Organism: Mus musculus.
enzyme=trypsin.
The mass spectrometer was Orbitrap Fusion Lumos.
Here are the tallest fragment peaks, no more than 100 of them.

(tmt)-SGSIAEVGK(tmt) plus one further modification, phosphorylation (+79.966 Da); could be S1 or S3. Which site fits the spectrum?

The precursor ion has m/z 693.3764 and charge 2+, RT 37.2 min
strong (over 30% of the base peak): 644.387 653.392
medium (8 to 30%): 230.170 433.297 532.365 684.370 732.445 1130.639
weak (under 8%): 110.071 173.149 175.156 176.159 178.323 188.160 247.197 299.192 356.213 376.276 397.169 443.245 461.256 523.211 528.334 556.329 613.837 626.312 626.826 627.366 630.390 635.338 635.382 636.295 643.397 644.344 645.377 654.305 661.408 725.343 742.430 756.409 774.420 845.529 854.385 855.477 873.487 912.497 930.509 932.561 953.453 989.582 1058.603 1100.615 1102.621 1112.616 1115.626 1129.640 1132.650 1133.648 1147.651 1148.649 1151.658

There is a fit between b1 at 397.169, y7 at 932.561 and y8 at 989.582 and S1, and none between b1 at 397.169, y7 at 932.561 and y8 at 989.582 and S3. It sits on S1: (tmt)-S(ph)GSIAEVGK(tmt).

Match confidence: almost certain
Peaks accounted for: 230.170 tag ion; 356.213 b2-H3PO4; 376.276 y1; 397.169 b1; 433.297 y2; 443.245 b3-H3PO4; 523.211 b3-H2O; 532.365 y3; 556.329 b4-H3PO4; 626.312 a4; 627.366 b5-H3PO4; 636.295 b4-H2O; 643.397 y4-H2O; 644.387 precursor-H3PO4++; 654.305 b4; 661.408 y4; 684.370 precursor-H2O++; 725.343 b5; 732.445 y5; 756.409 b6-H3PO4; 845.529 y6; 854.385 b6; 855.477 b7-H3PO4; 912.497 b8-H3PO4; 932.561 y7; 953.453 b7; 989.582 y8